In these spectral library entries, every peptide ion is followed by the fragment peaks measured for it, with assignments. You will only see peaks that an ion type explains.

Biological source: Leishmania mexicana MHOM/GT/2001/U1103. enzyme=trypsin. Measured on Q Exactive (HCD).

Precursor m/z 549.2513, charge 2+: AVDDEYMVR
<187.108, 2> "internal VD-CO", <203.066, 5> "internal DD-CO", <203.121, 5> "internal MV-CO", <215.102, 4> "internal VD", <231.061, 13> "internal DD",
<231.116, 4> "internal MV", <245.076, 5> "internal DE", <257.160, 11> "y2-NH3", <265.118, 2> "internal EY-CO", <267.115, 5> "internal YM-CO",
<274.187, 9> "y2", <286.138, 4> "b3", <293.113, 6> "internal EY", <295.110, 5> "internal YM", <330.128, 2> "internal VDD",
<342.094, 3> "internal DDE-H2O", <360.104, 31> "internal DDE", <388.201, 9> "y3-NH3", <405.228, 14> "y3", <406.144, 2> "internal EYM-H2O",
<408.140, 8> "internal DEY", <424.154, 3> "internal EYM", <523.167, 16> "internal DDEY", <539.178, 2> "internal DEYM", <551.265, 4> "y4-NH3",
<568.291, 39> "y4", <679.324, 7> "y5-H2O", <680.312, 3> "y5-NH3", <697.334, 52> "y5", <795.334, 1> "y6-NH3",
<812.361, 39> "y6", <909.379, 7> "y7-H2O", <910.368, 5> "y7-NH3", <927.387, 100> "y7", <1026.464, 3> "y8"
Assignment confidence: 99%

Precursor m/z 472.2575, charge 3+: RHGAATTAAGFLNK
<195.088, 7> "internal HG", <200.103, 13> "internal GAA", <205.098, 26> "internal GF", <211.617, 35> "b4^2", <243.146, 7> "y2-H2O",
<244.129, 36> "y2-NH3", <247.135, 10> "b5^2", <261.156, 100> "y2", <276.134, 30> "internal AGF", <294.167, 12> "b2",
<318.182, 11> "internal GFL", <347.173, 5> "internal AAGF", <351.188, 36> "b3", <374.238, 39> "y3", <394.230, 36> "a4",
<405.199, 8> "b4-NH3", <422.224, 94> "b4", <465.267, 77> "a5", <493.262, 98> "b5", <521.312, 11> "y4",
<566.316, 41> "a6", <576.300, 61> "b6-H2O", <578.327, 69> "y5", <594.309, 23> "b6", <649.364, 61> "y6",
<667.365, 27> "a7", <677.346, 44> "b7-H2O", <695.357, 24> "b7", <720.400, 32> "y7"
Assignment confidence: 99%